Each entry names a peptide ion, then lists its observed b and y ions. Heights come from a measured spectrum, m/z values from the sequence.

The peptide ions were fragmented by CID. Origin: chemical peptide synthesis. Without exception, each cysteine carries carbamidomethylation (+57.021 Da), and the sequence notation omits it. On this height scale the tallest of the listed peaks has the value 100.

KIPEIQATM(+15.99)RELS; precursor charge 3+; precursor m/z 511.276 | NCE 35
170.123	1	b(3)^2+
219.134	2	y(2)
242.186	6	b(2)
291.186	1	b(5)^2+
326.160	1	y(5)^2+
339.239	1	b(3)
348.177	1	y(3)
355.216	12	b(6)^2+
376.684	5	y(6)^2+
390.734	9	b(7)^2+
412.203	7	y(7)^2+
441.258	8	b(8)^2+
468.282	7	b(4)
476.232	20	y(8)^2+
504.278	3	y(4)
514.776	1	b(9)^2+
532.774	1	y(9)^2+
581.366	5	b(5)
592.826	3	b(10)^2+
597.295	1	y(10)^2+
645.822	13	y(11)^2+
651.313	5	y(5)
657.348	40	b(11)^2+
709.424	3	b(6)
713.890	100	b(12)^2+
752.361	5	y(6)
780.461	2	b(7)
823.398	5	y(7)
881.509	1	b(8)
951.456	1	y(8)
1028.544	1	b(9)

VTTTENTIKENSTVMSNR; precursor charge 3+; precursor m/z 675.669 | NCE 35
201.123	5	b(2)
254.121	1	y(4)^2+
289.162	4	y(2)
302.171	1	b(3)
303.655	2	y(5)^2+
354.179	2	y(6)^2+
376.194	22	y(3)
397.695	2	y(7)^2+
403.219	2	b(4)
507.234	90	y(4)
519.238	2	y(9)^2+
532.261	5	b(5)
559.290	7	b(10)^2+
583.285	23	y(10)^2+
606.303	38	y(5)
616.312	20	b(11)^2+
639.827	4	y(11)^2+
646.304	5	b(6)
659.828	30	b(12)^2+
690.351	7	y(12)^2+
707.350	27	y(6)
710.352	14	b(13)^2+
747.352	24	b(7)
747.372	24	y(13)^2+
759.886	29	b(14)^2+
794.383	15	y(7)
811.894	15	y(14)^2+
825.406	13	b(15)^2+
860.436	14	b(8)
862.418	25	y(15)^2+
868.922	5	b(16)^2+
908.425	5	y(8)
912.941	100	y(16)^2+
925.944	2	b(17)^2+
963.465	13	y(17)^2+
988.531	3	b(9)
1037.468	4	y(9)
1117.573	2	b(10)
1165.563	1	y(10)
1231.616	2	b(11)
1318.649	1	b(12)
1419.696	1	b(13)
1518.765	1	b(14)

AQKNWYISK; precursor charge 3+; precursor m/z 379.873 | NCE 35
147.113	4	y(1)
174.118	3	y(3)^2+
200.103	16	b(2)
221.624	1	b(4)^2+
234.145	13	y(2)
255.650	8	y(4)^2+
314.664	13	b(5)^2+
328.198	2	b(3)
347.229	93	y(3)
396.195	15	b(6)^2+
405.711	1	y(6)^2+
442.241	6	b(4)
452.737	4	b(7)^2+
469.758	100	y(7)^2+
510.292	27	y(4)
533.788	30	y(8)^2+
628.320	6	b(5)
696.372	2	y(5)
791.383	3	b(6)
810.414	3	y(6)
904.468	1	b(7)

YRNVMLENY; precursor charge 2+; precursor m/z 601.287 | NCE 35
182.081	10	y(1)
267.145	1	b(4)^2+
296.124	39	y(2)
320.172	5	b(2)
332.665	1	b(5)^2+
389.207	3	b(6)^2+
425.167	27	y(3)
434.215	3	b(3)
453.729	9	b(7)^2+
510.750	48	b(8)^2+
519.755	4	y(8)^2+
533.283	26	b(4)
538.251	38	y(4)
664.324	67	b(5)
669.291	16	y(5)
768.360	2	y(6)
777.408	100	b(6)
882.403	5	y(7)
906.450	82	b(7)
1020.493	23	b(8)
1038.504	1	y(8)

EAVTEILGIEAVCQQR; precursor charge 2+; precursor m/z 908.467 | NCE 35
300.155	1	b(3)
303.178	3	y(2)
401.203	1	b(4)
431.236	12	y(3)
502.253	1	y(8)^2+
530.246	3	b(5)
587.306	1	y(10)^2+
591.267	93	y(4)
643.330	14	b(6)
690.335	35	y(5)
708.369	2	y(12)^2+
756.414	30	b(7)
758.893	5	y(13)^2+
761.372	52	y(6)
808.427	2	y(14)^2+
813.435	24	b(8)
843.946	3	y(15)^2+
890.415	100	y(7)
926.519	33	b(9)
1003.499	18	y(8)
1055.562	28	b(10)
1060.520	90	y(9)
1126.599	32	b(11)
1173.604	31	y(10)
1225.667	48	b(12)
1286.688	9	y(11)
1385.698	15	b(13)
1415.731	3	y(12)
1513.757	6	b(14)
1516.779	2	y(13)
1641.815	11	b(15)
1686.884	1	y(15)

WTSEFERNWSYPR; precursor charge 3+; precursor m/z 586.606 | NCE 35
175.119	1	y(1)
218.121	1	y(3)^2+
272.172	3	y(2)
288.134	8	b(2)
354.677	1	y(5)^2+
375.166	1	b(3)
411.698	1	y(6)^2+
435.235	7	y(3)
468.714	1	b(7)^2+
489.749	6	y(7)^2+
504.209	2	b(4)
522.267	19	y(4)
525.736	2	b(8)^2+
554.270	11	y(8)^2+
618.775	4	b(9)^2+
627.804	14	y(9)^2+
651.277	1	b(5)
662.291	1	b(10)^2+
692.326	10	y(10)^2+
708.346	3	y(5)
735.842	100	y(11)^2+
743.823	1	b(11)^2+
780.320	1	b(6)
786.365	23	y(12)^2+
792.349	2	b(12)^2+
822.389	1	y(6)
936.421	1	b(7)
978.490	2	y(7)
1050.464	1	b(8)
1107.533	1	y(8)
1236.543	1	b(9)
1323.575	1	b(10)
1470.676	1	y(11)